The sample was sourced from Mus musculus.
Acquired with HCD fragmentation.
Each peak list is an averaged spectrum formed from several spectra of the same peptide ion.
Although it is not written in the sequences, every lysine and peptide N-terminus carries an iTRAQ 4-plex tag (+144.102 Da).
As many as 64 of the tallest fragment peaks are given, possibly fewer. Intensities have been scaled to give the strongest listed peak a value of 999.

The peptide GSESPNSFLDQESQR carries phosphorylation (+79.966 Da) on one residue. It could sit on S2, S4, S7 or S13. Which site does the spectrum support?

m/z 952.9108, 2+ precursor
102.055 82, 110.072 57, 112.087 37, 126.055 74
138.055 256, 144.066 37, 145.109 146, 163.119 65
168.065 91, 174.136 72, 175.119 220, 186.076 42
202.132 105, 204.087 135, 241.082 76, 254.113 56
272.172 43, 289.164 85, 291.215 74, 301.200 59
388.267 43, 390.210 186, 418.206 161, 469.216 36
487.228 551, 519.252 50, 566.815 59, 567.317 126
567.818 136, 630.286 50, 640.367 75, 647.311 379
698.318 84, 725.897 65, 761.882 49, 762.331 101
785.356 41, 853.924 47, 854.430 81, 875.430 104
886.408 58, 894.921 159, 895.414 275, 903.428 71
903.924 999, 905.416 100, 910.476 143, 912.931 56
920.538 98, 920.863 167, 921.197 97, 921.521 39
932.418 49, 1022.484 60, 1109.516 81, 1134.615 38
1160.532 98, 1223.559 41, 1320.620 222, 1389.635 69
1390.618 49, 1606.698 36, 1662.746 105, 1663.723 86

S4 carries the modification: GSES[+79.9663]PNSFLDQESQR. Checked against b2 at 289.164 and b3 at 418.206: S4 fits, no fit for S2. y9 at 1109.516, y10 at 1223.559 and y11 at 1320.620 will fit S4 but will not fit S7. For y5 at 647.311, y7 at 875.430 and y11 at 1320.620, S4 gives a match and placement on S13 gives none.

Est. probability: 0.99
Fragment assignments: {"102.055": "immonium E", "112.087": "immonium R-NH3", "145.109": "whole tag", "174.136": "a1", "175.119": "y1", "202.132": "b1", "289.164": "b2", "390.210": "y3", "418.206": "b3", "487.228": "b4-H3PO4", "519.252": "y4", "630.286": "y5-NH3", "647.311": "y5", "698.318": "b6-H3PO4", "762.331": "y6", "785.356": "b7-H3PO4", "875.430": "y7", "903.924": "parent-H3PO4(2+)", "932.418": "b8-H3PO4", "1022.484": "y8", "1109.516": "y9", "1160.532": "b10-H3PO4", "1223.559": "y10", "1320.620": "y11", "1389.635": "y12-H3PO4", "1390.618": "y12-H3PO4 M+1"}